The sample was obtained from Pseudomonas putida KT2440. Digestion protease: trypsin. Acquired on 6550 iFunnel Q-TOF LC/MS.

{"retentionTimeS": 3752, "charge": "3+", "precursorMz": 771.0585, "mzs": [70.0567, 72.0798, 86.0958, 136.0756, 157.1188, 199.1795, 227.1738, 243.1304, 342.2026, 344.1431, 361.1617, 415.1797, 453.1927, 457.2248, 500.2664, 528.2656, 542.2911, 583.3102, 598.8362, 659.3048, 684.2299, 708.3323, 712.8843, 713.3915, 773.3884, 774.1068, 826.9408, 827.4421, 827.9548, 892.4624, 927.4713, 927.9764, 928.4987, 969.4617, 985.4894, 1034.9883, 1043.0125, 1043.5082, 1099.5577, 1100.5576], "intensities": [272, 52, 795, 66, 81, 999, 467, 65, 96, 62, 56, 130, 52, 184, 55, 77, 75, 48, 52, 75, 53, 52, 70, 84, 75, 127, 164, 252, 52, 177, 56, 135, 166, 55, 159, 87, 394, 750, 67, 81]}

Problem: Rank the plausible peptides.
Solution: LLDDAMLDDILRPENMIAPR
Confidence in the match: near certain

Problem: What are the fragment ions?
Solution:
86.0958: imm L/I
199.1795: a2
227.1738: b2
342.2026: b3
344.1431: int LDD
415.1797: int LDDA
457.2248: b4
528.2656: b5
542.2911: y9++
598.8362: y10++
659.3048: b6
712.8843: y12++
713.3915: y12++ M+1
826.9408: y14++
827.4421: y14++ M+1
892.4624: y15++
927.4713: y8
927.9764: y16++
985.4894: y17++
1043.0125: y18++
1043.5082: y18++ M+1
1099.5577: y19++

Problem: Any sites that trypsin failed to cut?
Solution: No site was missed.

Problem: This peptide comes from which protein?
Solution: Aspartate ammonia-lyase (aspA, Q88C45), residues 453 to 472.

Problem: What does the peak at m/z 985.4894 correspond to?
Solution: m/z 985.4894 corresponds to y17++, i.e. the last 17 residues (DAMLDDILRPENMIAPR), charge 2+.

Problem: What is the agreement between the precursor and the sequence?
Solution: Expected m/z 771.0643; deviation -7.6 ppm.